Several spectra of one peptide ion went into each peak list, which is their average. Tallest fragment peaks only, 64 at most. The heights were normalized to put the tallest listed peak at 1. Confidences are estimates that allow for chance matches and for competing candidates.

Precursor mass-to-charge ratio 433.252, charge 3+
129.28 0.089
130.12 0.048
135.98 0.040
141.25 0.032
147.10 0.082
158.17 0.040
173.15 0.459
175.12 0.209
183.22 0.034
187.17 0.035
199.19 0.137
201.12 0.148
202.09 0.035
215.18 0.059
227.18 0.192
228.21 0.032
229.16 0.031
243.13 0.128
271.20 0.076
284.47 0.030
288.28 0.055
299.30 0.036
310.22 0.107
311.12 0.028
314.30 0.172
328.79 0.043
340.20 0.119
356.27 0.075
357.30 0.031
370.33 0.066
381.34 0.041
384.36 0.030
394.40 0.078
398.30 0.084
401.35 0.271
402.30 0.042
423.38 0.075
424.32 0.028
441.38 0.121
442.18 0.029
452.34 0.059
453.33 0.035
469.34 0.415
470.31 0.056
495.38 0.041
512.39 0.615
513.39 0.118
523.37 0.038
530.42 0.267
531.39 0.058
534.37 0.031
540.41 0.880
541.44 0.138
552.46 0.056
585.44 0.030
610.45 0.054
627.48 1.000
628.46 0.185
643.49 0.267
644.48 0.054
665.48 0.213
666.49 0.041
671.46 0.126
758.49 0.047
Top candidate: RAAVAAMPELLR - 0.99
Cleavages seen: 9 of 11
Order not shown by the fragments: R1-A3
Assigned peaks: [(175.12, "y(1)"), (288.28, "y(2)"), (401.35, "y(3)"), (201.12, "y(3)(2+)"), (530.42, "y(4)"), (627.48, "y(5)"), (314.30, "y(5)(2+)"), (758.49, "y(6)"), (299.30, "b(3)"), (398.30, "b(4)"), (469.34, "b(5)"), (540.41, "b(6)"), (671.46, "b(7)"), (158.17, "y(1)-NH3"), (384.36, "y(3)-NH3"), (610.45, "y(5)-NH3"), (381.34, "b(4)-NH3"), (452.34, "b(5)-NH3"), (129.28, "a(1)"), (441.38, "a(5)"), (512.39, "y(4)-H2O or a(6)"), (402.30, "y(3) iso1"), (470.31, "b(5) iso1"), (531.39, "y(4) iso1"), (541.44, "b(6) iso1"), (628.46, "y(5) iso1")]

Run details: The biological material was derived from Zea mays. Fragmentation was carried out by HCD. MS2 resolution: low (0.5 m/z tolerance).